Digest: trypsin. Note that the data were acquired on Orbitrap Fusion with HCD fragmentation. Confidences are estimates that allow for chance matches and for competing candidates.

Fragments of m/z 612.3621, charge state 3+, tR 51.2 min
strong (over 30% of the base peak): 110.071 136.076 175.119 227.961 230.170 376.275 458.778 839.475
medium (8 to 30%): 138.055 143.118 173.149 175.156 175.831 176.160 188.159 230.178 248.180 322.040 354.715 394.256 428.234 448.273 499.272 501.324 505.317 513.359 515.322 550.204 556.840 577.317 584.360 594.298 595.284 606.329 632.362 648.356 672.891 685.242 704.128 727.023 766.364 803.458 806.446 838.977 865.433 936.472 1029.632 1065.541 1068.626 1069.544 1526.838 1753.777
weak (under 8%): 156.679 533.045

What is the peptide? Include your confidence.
{"(tmt)-AK(tmt)EEITVDDK(tmt)": "very high"}

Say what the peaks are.
230.170 [whole tag] | 376.275 [y1] | 394.256 [b3++] | 458.778 [b4++] | 515.322 [b5++] | 556.840 [b6-H2O++] | 606.329 [y3] | 672.891 [b8++] | 806.446 [y5] | 1029.632 [b5]

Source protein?
Bent, isoform F (bt, D1YSG0), residues 1015 to 1024; it is shared, with other genes numbering 1.

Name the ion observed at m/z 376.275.
The peak at m/z 376.275 is assigned to y1, which represents the last residue (K), charge 1+.

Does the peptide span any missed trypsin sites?
After K2; 1 in total.